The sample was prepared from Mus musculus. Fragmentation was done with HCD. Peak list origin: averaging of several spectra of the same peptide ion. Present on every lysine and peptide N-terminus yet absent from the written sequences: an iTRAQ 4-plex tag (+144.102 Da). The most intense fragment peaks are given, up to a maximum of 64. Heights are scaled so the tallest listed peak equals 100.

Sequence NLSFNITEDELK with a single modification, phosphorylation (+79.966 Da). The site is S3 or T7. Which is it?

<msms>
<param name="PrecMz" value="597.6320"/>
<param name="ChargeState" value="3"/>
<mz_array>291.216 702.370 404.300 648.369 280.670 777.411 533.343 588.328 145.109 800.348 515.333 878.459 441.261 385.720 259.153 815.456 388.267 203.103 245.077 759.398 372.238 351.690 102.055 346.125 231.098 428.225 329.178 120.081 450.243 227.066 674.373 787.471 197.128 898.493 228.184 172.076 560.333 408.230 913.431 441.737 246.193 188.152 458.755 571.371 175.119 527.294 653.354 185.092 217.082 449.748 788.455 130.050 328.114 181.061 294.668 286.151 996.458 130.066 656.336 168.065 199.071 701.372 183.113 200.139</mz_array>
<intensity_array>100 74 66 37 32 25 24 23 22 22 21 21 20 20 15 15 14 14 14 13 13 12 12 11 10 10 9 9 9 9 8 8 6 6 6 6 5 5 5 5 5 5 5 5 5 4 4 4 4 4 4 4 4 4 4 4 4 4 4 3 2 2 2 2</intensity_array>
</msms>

Take b5+ at 800.348, y6+ at 878.459 and b6+ at 913.431: this evidence fits S3 and not T7. S3 is the site: NLS[Phospho]FNITEDELK.

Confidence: secure
Ion assignments: {"y1+": 291.216, "y2+": 404.300, "y3+": 533.343, "y4+": 648.369, "y5+": 777.411, "y6+": 878.459, "b1+": 259.153, "b2+": 372.238, "b5+": 800.348, "b6+": 913.431, "y3-H2O+": 515.333, "y5-H2O+": 759.398, "b3-H3PO4+": 441.261, "b4-H3PO4+": 588.328, "b5-H3PO4+": 702.370, "b6-H3PO4+": 815.456, "int TE-CO": 203.103, "int ED-CO": 217.082, "int ED-H2O": 227.066, "int TE": 231.098, "int ED": 245.077, "int TED-H2O": 328.114, "int NIT": 329.178, "int TED": 346.125, "immonium E": 102.055, "immonium F": 120.081, "whole tag": 145.109}